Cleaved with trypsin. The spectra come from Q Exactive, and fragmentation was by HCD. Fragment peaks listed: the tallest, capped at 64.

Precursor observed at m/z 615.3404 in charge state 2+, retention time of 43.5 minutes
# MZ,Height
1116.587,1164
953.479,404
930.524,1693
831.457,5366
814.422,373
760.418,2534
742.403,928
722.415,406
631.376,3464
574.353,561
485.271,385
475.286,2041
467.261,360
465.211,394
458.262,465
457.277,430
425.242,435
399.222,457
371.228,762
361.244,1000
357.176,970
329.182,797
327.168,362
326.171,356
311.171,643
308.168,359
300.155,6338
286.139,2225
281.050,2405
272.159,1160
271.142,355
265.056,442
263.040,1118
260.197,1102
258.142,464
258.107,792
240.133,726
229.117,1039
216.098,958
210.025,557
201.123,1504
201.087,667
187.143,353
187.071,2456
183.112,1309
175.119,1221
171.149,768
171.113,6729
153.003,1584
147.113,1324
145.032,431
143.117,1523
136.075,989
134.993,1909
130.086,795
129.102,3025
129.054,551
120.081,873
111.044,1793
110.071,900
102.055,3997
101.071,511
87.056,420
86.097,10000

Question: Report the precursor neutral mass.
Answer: 1228.666 Da, obtained as 2 × (m/z − 1.00728).

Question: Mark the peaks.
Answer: y_1 +K = 147.113; y_2 +L = 260.197; y_3 +T = 361.244; y_4 +N = 475.286; y_5 +V = 574.353; y_6 +G = 631.376; y_7 +E = 760.418; y_8 +A = 831.457; y_9 +V = 930.524; y_11 +GE = 1116.587; b_2 +LG = 171.113; b_3 +E = 300.155; b_4 +V = 399.222; y_1-H2O = 129.102; y_1-NH3 = 130.086; y_4-H2O = 457.277; y_4-NH3 = 458.262; y_7-H2O = 742.403; y_8-NH3 = 814.422; a_2 = 143.117; a_3 = 272.159; a_4 = 371.228; internal GE = 187.071; internal AE = 201.087; internal EV-CO = 201.123; internal NT = 216.098; internal EV = 229.117; internal AEG = 258.107; internal GVN = 271.142; internal GEV = 286.139; internal NTL-H2O = 311.171; internal NTL = 329.182; internal GEVA = 357.176; immonium L/I = 86.097; immonium N = 87.056; immonium E = 102.055

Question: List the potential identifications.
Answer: LGEVAEGVNTLK
Reliability: firm

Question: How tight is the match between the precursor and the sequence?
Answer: Calculated m/z 615.3404 implies an error of -0.1 ppm.

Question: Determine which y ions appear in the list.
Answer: y1, y2, y3, y4, y5, y6, y7, y8, y9 and y11.